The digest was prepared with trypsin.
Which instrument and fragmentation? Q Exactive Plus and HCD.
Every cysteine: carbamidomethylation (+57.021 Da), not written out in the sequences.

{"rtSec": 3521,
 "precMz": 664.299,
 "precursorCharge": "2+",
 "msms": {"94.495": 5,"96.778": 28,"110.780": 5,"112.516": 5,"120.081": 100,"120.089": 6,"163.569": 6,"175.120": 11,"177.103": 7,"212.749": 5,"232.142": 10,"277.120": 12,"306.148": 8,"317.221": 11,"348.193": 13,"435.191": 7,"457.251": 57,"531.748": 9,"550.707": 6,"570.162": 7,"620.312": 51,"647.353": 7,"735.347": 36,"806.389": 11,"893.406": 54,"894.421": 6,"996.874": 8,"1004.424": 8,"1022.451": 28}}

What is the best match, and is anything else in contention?
TGFESADYPQGR (confidence 99%)

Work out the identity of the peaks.
175.120	y1 +R
232.142	y2 +G
457.251	y4 +PQ
620.312	y5 +Y
735.347	y6 +D
806.389	y7 +A
893.406	y8 +S
1022.451	y9 +E
306.148	b3 +TGF
435.191	b4 +E
1004.424	y9-H2O
277.120	internal FE
120.081	immonium F

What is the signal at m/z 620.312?
The signal at m/z 620.312 corresponds to y5, namely the last 5 residues (YPQGR), charge 1+.

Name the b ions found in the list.
b3 and b4.

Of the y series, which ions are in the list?
y1, y2, y4, y5, y6, y7, y8 and y9.